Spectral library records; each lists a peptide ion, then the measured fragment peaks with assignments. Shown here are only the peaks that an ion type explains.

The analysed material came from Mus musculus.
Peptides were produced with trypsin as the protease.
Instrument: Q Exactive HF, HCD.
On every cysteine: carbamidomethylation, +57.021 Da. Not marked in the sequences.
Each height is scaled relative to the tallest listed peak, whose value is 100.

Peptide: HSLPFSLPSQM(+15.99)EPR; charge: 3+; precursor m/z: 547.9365
120.081 [100] "immonium F",
158.092 [7] "y1-NH3+",
175.118 [48] "y1+",
225.098 [17] "b2+",
255.145 [5] "y2-NH3+",
272.171 [27] "y2+",
338.180 [16] "b3+",
430.699 [6] "y7++",
582.306 [6] "b5+",
651.321 [20] "b6-H2O+",
699.335 [7] "y6-CH4SO+",
763.339 [15] "y6+",
796.387 [22] "y7-CH4SO+",
860.390 [17] "y7+"
Chance of being right: 99%

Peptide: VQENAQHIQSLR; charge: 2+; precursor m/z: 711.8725
158.092 [7] "y1-NH3+",
175.118 [65] "y1+",
211.107 [35] "b2-NH3+",
228.133 [78] "b2+",
244.092 [7] "EN internal",
258.107 [12] "QE internal",
288.202 [12] "y2+",
297.118 [8] "ENA-H2O internal",
314.145 [7] "NAQ internal",
315.128 [9] "ENA internal",
357.175 [18] "b3+",
375.234 [38] "y3+",
377.222 [9] "y6++",
443.190 [8] "QENA internal",
486.266 [7] "y4-NH3+",
503.291 [68] "y4+",
514.260 [4] "a5+",
533.791 [18] "y9++",
542.256 [12] "b5+",
589.306 [11] "y10-H2O++",
598.305 [15] "y10++",
616.375 [51] "y5+",
653.337 [17] "y11-H2O++",
653.826 [31] "y11-NH3++",
662.339 [14] "y11++",
703.359 [18] "p-NH3++",
753.433 [90] "y6+",
779.381 [10] "a7+",
807.368 [13] "b7+",
864.467 [12] "y7-NH3+",
881.490 [49] "y7+",
920.455 [10] "b8+",
952.529 [38] "y8+",
1049.539 [9] "y9-NH3+",
1066.570 [46] "y9+",
1177.597 [9] "y10-H2O+",
1195.614 [100] "y10+"
Chance of being right: 99%